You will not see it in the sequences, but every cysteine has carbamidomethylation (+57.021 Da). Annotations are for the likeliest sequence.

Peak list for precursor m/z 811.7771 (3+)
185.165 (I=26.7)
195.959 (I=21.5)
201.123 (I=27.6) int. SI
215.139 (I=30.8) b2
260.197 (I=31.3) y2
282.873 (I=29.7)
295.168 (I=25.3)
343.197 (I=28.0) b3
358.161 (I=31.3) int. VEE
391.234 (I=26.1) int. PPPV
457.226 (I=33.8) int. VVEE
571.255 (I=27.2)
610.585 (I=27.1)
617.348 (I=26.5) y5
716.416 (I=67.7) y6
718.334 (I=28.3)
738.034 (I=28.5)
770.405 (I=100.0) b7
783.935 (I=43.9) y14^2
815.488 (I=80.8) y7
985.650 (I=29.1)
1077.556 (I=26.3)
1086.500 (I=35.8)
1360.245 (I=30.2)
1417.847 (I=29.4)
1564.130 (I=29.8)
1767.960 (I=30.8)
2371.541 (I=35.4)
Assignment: ITQLENAPPPVEESIVVEEVLK - high
Modifications: none
Calculated mass: 2432.3050 Da
Error: +1.8 ppm
Intensity explained: 53%
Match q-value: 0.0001
Species: Sparus aurata
Residues whose order the peaks leave open: I1-T2, L4-A7, P9-I15, E18-V20, L21-K22

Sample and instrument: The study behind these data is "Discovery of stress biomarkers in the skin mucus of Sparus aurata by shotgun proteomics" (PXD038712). Organism: Sparus aurata. Sample conditions: material: skin mucus; treatment: hypoxia. The protease used was trypsin. MS instrument: Q Exactive.